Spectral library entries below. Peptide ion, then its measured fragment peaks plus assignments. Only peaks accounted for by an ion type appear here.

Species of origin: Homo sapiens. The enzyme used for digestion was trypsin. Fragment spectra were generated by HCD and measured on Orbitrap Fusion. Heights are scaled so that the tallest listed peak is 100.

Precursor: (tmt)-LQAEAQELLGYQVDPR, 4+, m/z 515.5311
<peaks>
136.0754, 45 (Imm-Y)
158.0922, 2 (y1-17)
175.1186, 15 (y1)
183.0764, 2 (internal-AE-18)
200.1030, 6 (internal-QA)
201.0869, 3 (internal-AE)
230.1699, 17 (intact tag)
255.1451, 7 (y2-17)
258.1087, 4 (internal-QE)
272.1713, 100 (y2)
298.6570, 2 (y5-18^2)
311.1357, 2 (internal-QAE-18)
315.2590, 4 (a1)
329.1432, 3 (internal-QAE)
343.2538, 8 (b1)
387.2006, 2 (y3)
471.3128, 19 (b2)
486.2656, 2 (y4)
542.3491, 19 (b3)
614.3229, 4 (y5)
654.3684, 2 (b4-17)
671.3922, 25 (b4)
742.4318, 9 (b5)
834.4146, 5 (y7)
853.4496, 3 (b6-17)
870.4895, 5 (b6)
999.5235, 8 (b7)
</peaks>
Confidence in the match: high, 99%

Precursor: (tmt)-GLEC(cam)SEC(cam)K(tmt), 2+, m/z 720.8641
<peaks>
230.1700, 100 (intact tag)
259.1976, 6 (a1)
287.1920, 18 (b1)
372.2798, 12 (a2)
376.2776, 24 (y1)
400.2754, 11 (b2)
501.3238, 5 (a3)
529.3187, 17 (b3)
536.3083, 16 (y2)
661.3573, 6 (a4)
665.3468, 11 (y3)
689.3434, 9 (b4)
905.4267, 9 (b6)
912.4174, 15 (y5)
1041.4490, 7 (y6)
1065.4623, 7 (b7)
</peaks>
Confidence in the match: high, 99%

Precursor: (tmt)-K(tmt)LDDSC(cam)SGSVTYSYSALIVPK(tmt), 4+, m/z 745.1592
<peaks>
136.0753, 91 (Imm-Y)
230.1697, 100 (intact tag)
376.2752, 57 (y1)
408.2695, 6 (b3^2)
465.7792, 9 (b4^2)
473.3276, 99 (y2)
572.3992, 21 (y3)
589.3207, 6 (b6^2)
661.3362, 11 (b8^2)
685.4727, 8 (y4)
695.8526, 14 (b9-18^2)
704.8593, 36 (b9^2)
754.3932, 25 (b10^2)
795.9147, 38 (b11-18^2)
804.9180, 29 (b11^2)
877.4415, 7 (b12-18^2)
886.4417, 8 (b12^2)
920.9603, 15 (b13-18^2)
929.9487, 9 (b13^2)
1046.0079, 7 (b15-18^2)
</peaks>
Confidence in the match: high, 98%